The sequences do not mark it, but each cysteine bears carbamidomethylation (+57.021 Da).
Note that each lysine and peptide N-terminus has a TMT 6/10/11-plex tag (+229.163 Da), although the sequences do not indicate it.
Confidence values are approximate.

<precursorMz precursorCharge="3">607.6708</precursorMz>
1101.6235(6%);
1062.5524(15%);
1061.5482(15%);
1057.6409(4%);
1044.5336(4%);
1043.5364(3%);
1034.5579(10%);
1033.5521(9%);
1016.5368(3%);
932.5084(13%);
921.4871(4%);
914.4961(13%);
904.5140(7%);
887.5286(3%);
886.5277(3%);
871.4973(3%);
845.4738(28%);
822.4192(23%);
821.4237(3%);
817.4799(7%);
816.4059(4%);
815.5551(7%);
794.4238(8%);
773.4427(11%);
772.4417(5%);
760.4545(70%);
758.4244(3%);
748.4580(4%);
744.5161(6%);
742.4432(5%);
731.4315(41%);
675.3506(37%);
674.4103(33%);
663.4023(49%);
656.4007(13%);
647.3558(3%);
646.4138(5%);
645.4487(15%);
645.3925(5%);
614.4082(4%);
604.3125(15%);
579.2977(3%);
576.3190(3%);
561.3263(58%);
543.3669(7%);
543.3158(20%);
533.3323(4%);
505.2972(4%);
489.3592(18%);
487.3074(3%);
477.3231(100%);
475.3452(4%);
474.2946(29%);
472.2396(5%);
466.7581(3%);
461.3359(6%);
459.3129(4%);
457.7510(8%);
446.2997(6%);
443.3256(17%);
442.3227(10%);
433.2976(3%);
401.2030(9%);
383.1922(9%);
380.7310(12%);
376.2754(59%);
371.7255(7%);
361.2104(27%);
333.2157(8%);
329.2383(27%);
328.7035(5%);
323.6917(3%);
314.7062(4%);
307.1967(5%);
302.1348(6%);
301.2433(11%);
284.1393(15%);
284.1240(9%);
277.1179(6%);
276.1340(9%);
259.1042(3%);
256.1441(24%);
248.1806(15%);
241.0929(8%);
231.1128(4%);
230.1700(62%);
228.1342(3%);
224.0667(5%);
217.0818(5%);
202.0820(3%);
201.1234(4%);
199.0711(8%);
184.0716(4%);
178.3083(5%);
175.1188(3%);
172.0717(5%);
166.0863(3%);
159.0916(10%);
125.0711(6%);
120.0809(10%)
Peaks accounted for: 477.32 -> y2, 760.45 -> y4, 230.17 -> intact tag, 376.28 -> y1, 561.33 -> b3, 663.40 -> y3, 731.43 -> b5, 674.41 -> b4, 474.29 -> b2, 845.47 -> b6, 361.21 -> b1, 256.14 -> int(PW-CO), 543.32 -> b3-H2O, 1062.55 -> b8 isotope, 284.14 -> int(PW), 1061.55 -> b8, 914.50 -> b7-H2O, 932.51 -> b7, 656.40 -> b4-H2O, 380.73 -> y4^2+, 159.09 -> imm(W), 1034.56 -> a8 isotope, 1033.55 -> a8, 333.22 -> a1, 241.09 -> int(GNS-H2O), 199.07 -> int(SE-H2O), 817.48 -> a6, 904.51 -> a7, 371.73 -> y4-H2O^2+, 446.30 -> a2, 646.41 -> a4, 742.44 -> y4-H2O, 217.08 -> int(SE), 172.07 -> int(GN), 645.39 -> y3-H2O, 533.33 -> a3, 184.07 -> int(NS-H2O), 1044.53 -> b8-H2O isotope, 459.31 -> y2-H2O, 201.12 -> int(LS), 323.69 -> y3-NH3^2+, 1043.54 -> b8-H2O, 202.08 -> int(NS), 259.10 -> int(GNS)
Suggested sequence: MLSLGNSEPWTK, very high, 99%
Calculated monoisotopic mass: 1819.9908 Da
Share of listed intensity explained: 66%
Protein's organism: Mus musculus
Neutral mass: 1819.991 Da

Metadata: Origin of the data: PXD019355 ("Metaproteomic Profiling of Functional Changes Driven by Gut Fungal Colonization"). Sampled organism(s): Mus musculus. Recorded for this sample: material: jejunal tissue. Digestion was done with trypsin. Setup: Orbitrap Fusion Lumos, HCD.